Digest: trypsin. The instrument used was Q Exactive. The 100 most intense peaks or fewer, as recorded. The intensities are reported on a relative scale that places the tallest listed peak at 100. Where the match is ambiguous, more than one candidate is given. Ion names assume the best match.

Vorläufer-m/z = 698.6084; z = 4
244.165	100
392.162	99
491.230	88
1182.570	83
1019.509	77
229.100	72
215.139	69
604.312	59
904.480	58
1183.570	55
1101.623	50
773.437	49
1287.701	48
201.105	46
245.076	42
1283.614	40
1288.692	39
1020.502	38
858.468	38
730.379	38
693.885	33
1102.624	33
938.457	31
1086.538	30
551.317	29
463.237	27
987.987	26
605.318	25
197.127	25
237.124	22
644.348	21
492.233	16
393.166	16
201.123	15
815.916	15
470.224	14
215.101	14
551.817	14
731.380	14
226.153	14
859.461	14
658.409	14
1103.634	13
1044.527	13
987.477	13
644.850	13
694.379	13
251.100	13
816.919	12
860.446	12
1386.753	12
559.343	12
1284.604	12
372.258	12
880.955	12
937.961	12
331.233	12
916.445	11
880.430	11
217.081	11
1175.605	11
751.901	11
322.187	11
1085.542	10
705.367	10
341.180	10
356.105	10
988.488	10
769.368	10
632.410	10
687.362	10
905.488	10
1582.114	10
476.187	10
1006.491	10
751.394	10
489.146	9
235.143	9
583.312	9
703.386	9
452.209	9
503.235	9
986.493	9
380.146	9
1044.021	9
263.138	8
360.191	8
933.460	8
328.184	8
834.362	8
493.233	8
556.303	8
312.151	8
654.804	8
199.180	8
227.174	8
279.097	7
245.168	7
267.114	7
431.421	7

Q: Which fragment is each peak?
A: 244.165 y2 +PK | 372.258 y3 +K | 632.410 y5 +IF | 1101.623 y9 | 551.317 y9++ | 1287.701 y11 +GE | 644.348 y11++ | 1386.753 y12 +V | 693.885 y12++ | 751.394 y13++ +D | 815.916 y14++ +E | 880.430 y15++ +E | 937.961 y16++ +D | 987.477 y17++ +V | 1044.021 y18++ +I | 215.139 b2 +TI | 705.367 b6 | 226.153 y2-H2O | 197.127 b2-H2O | 687.362 b6-H2O | 328.184 internal-IVD | 341.180 internal-PDK | 392.162 internal-PMY | 470.224 internal-EPDK | 489.146 internal-DEED | 491.230 internal-PMYV | 604.312 internal-PMYVI | 703.386 internal-PMYVIV | 730.379 internal-PDKEIF | 245.168 y2 13C | 393.166 internal-PMY 13C | 492.233 internal-PMYV 13C | 493.233 internal-PMYV 13C2 | 551.817 y9++ 13C | 605.318 internal-PMYVI 13C | 644.850 y11++ 13C | 731.380 internal-PDKEIF 13C | 751.901 y13++ 13C | 987.987 y17++ 13C | 988.488 y17++ 13C2 | 1044.527 y18++ 13C | 1102.624 y9 13C | 1103.634 y9 13C2

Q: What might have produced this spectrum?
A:
1) TIPMYVIVDEEDVGEPDKEIFKPK	99%

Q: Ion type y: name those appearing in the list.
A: y2, y3, y5, y9, y11, y12, y13, y14, y15, y16, y17 and y18.

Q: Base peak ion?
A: m/z 244.165 is labelled y2, which refers to the last 2 residues (PK), charge 1+.